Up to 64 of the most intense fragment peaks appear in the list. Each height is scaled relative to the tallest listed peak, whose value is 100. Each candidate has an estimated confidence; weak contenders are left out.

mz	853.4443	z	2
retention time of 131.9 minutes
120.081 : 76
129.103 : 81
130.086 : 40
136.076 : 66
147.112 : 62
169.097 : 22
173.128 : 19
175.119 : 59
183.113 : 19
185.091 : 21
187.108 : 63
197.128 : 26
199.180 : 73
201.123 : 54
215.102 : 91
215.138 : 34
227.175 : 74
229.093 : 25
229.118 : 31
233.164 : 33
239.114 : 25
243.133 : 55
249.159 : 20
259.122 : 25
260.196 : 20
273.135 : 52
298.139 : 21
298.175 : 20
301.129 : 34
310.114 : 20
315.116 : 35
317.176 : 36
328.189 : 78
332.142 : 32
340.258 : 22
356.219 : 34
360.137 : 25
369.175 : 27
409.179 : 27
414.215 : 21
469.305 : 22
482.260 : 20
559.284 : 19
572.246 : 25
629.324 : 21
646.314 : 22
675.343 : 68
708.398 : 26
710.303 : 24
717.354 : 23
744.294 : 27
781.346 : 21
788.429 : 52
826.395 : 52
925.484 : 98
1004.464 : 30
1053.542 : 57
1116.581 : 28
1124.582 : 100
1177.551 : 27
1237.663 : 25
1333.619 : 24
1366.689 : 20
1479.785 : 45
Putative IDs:
  DVLYVGDHVYGDILK 99%
Elemental formula: C79H120N18O24 | Error: +1.0 ppm | Share of listed intensity explained: 25% | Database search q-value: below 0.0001 | Source protein: Putative cytosolic purine 5-nucleotidase (A0A3Q0KP95) | Residues: 332-346 | Observed mass: 1704.874 Da
Assignments:
120.081 : 76 ?
129.103 : 81 y1-H2O
130.086 : 40 y1-NH3
136.076 : 66 Y immonium
147.112 : 62 y1
169.097 : 22 ?
173.128 : 19 ?
175.119 : 59 ?
183.113 : 19 ?
185.091 : 21 ?
187.108 : 63 a2
197.128 : 26 ?
199.180 : 73 ?
201.123 : 54 ?
215.102 : 91 b2
215.138 : 34 ?
227.175 : 74 ?
229.093 : 25 ?
229.118 : 31 ?
233.164 : 33 ?
239.114 : 25 ?
243.133 : 55 ?
249.159 : 20 ?
259.122 : 25 ?
260.196 : 20 y2
273.135 : 52 ?
298.139 : 21 ?
298.175 : 20 ?
301.129 : 34 ?
310.114 : 20 GDH internal
315.116 : 35 ?
317.176 : 36 ?
328.189 : 78 b3
332.142 : 32 ?
340.258 : 22 ?
356.219 : 34 ?
360.137 : 25 ?
369.175 : 27 ?
409.179 : 27 ?
414.215 : 21 ?
469.305 : 22 ?
482.260 : 20 ?
559.284 : 19 ?
572.246 : 25 ?
629.324 : 21 b6-H2O
646.314 : 22 ?
675.343 : 68 ?
708.398 : 26 y6
710.303 : 24 ?
717.354 : 23 ?
744.294 : 27 ?
781.346 : 21 ?
788.429 : 52 ?
826.395 : 52 ?
925.484 : 98 ?
1004.464 : 30 ?
1053.542 : 57 ?
1116.581 : 28 y10
1124.582 : 100 ?
1177.551 : 27 ?
1237.663 : 25 ?
1333.619 : 24 b12
1366.689 : 20 ?
1479.785 : 45 ?
Probably mixed in: LILEIAQHLGENTVR (2+, m/z 853.49): 175.12 [y1] | 227.18 [b2] | 469.31 [b4] | 675.34 [y6] | 788.43 [y7] | 925.48 [y8] | 1124.58 [y10]

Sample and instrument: The sample was prepared from Schistosoma mansoni. Recorded for this sample: material: male posterior third (back end); time: adult, 45 days after mouse infection; sex: male. Protein cleavage by trypsin.